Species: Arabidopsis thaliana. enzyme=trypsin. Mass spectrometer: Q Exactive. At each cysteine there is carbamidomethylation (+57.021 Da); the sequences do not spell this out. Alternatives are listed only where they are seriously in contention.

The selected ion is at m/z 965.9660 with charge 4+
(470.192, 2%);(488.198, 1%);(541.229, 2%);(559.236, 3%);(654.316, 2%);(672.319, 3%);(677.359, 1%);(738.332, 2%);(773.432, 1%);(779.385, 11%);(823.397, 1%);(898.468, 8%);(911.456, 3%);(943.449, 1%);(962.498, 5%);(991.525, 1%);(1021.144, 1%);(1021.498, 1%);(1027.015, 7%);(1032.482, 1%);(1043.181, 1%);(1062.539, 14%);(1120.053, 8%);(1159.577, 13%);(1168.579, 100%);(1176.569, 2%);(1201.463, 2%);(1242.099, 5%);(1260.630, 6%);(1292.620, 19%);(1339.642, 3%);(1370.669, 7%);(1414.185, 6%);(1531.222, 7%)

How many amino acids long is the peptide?
35 residues long.

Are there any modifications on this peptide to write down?
Yes; oxidation on M15 and deamidation on N17.

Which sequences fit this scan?
SAAEEALQSFSGVTM[+15.9949]PN[+0.9840]AEQPFRLNWASFSTGEKR (strong)

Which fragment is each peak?
1168.579 is y10, 1292.620 is y22++, 1062.539 is y18++, 1159.577 is y20-H2O++, 779.385 is y20+++, 898.468 is y15++, 1120.053 is y19++, 1027.015 is y17++, 1531.222 is y27++, 1370.669 is y24++, 1414.185 is y25++, 1242.099 is y21++, 962.498 is y16++, 559.236 is b6, 672.319 is b7, 911.456 is y8, 541.229 is b6-H2O, 654.316 is b7-H2O, 470.192 is b5-H2O, 488.198 is b5, 1021.144 is y27+++, 677.359 is y6

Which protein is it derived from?
Polyadenylate-binding protein RBP47A (RBP47A, F4I3B3), residues 171 to 205 (not unique: other genes encoding it, 3).